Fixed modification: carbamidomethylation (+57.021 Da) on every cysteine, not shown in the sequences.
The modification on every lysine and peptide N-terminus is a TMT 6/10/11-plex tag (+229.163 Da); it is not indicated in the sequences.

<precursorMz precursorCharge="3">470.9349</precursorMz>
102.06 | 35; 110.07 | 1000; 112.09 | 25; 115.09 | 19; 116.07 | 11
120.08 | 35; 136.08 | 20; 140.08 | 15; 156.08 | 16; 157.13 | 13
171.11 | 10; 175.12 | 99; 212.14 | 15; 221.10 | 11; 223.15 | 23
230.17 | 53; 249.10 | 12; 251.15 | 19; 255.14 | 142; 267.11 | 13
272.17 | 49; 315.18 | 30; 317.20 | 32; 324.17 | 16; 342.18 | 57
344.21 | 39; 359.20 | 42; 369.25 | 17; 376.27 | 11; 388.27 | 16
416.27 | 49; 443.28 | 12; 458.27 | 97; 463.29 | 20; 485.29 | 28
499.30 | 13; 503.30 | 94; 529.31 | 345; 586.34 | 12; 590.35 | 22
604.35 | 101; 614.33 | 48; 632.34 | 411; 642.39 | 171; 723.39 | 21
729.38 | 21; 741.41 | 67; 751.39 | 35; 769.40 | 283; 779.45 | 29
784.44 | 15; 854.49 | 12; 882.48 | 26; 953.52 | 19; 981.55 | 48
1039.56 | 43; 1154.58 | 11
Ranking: {"SVSEHLAVSPR": 0.99}
PTMs: only the fixed ones
Elemental formula: C58[13C]4H104N17[15N]O19
Calculated mass: 1409.7830 Da
Explained intensity: 87%
Cleavages seen: 10 of 10
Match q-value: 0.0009
Protein's organism: Nematostella vectensis
Neutral mass: 1409.783 Da
Ion assignments: y1 +R (175.12) | y2 +P (272.17) | y3 +S (359.20) | y4 +V (458.27) | y5 +A (529.31) | y6 +L (642.39) | y7 +H (779.45) | b1 +S (317.20) | b2 +V (416.27) | b3 +S (503.30) | b4 +E (632.34) | b5 +H (769.40) | b6 +L (882.48) | b7 +A (953.52) | y2-NH3 (255.14) | y3-NH3 (342.18) | b3-H2O (485.29) | b4-H2O (614.33) | b5-H2O (751.39) | a2 (388.27) | a4 (604.35) | a5 (741.41) | a6 (854.49) | int. AV (171.11) | int. HL-CO (223.15) | int. EH-H2O (249.10) | int. HL (251.15) | int. EH (267.11) | imm(E) (102.06) | imm(H) (110.07) | imm(R-NH3) (112.09) | whole tag (230.17)

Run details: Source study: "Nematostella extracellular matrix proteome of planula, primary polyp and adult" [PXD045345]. Taxonomy: Nematostella vectensis. The sample: material: decellularized mesoglea (extracellular matrix). The peptides come from proteins digested with trypsin. These spectra were measured on Q Exactive.